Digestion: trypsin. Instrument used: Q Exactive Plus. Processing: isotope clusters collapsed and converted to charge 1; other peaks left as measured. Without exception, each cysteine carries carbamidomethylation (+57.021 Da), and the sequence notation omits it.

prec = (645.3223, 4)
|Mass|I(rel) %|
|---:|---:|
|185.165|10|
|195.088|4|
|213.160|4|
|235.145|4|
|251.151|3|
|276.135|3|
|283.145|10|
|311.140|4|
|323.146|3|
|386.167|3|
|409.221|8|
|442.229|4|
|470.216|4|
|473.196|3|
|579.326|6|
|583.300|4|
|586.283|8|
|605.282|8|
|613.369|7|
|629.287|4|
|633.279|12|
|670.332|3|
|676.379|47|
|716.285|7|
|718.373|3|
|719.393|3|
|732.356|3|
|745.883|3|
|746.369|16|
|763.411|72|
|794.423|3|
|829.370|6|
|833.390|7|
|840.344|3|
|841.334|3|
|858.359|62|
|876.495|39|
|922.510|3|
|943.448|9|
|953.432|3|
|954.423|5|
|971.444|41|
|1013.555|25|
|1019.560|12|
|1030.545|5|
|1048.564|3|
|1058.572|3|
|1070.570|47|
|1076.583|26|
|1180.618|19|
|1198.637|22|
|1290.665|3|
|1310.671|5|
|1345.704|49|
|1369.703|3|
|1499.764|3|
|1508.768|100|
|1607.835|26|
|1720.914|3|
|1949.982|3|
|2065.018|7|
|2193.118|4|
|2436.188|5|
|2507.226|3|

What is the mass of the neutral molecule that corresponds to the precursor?
Computed: 2577.260 Da. Method: (m/z − 1.00728) × 4.

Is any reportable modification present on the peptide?
The answer is no.

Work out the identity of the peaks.
y3 409.221 | y5 579.326 | y6 676.379 | y7 763.411 | y8 876.495 | y9 1013.555 | y10 1070.570 | y11 1198.637 | y12 1345.704 | y13 1508.768 | y14 1607.835 | y15 1720.914 | y18 1949.982 | y19 2065.018 | y20 2193.118 | y22 2436.188 | y23 2507.226 | b4 386.167 | b6 629.287 | b9 858.359 | b10 971.444 | y11-H2O 1180.618 | y13-H2O^2+ 745.883 | b9-H2O 840.344 | b9-NH3 841.334 | b10-H2O 953.432 | b10-NH3 954.423 | b18-NH3^2+ 943.448 | int LV-CO 185.165 | int GH 195.088 | int LV 213.160 | int HI 251.151 | int FQ 276.135 | int YF-CO 283.145 | int YF 311.140 | int QGH 323.146 | int FQGH 470.216

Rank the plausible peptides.
AANEKDGGDLVYFQGHISPGIYAR, confident, 99%

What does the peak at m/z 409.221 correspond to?
For m/z 409.221, the assignment is y3: the last 3 residues (YAR), charge 1+.

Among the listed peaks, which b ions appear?
b4, b6, b9 and b10.

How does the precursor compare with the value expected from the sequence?
That is an error of -0.4 ppm, since the calculated m/z is 645.3226.

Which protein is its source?
Pyruvate dehydrogenase E1 component (aceE, A0A330GE00), residues 128 to 151 (shared; other genes: 1).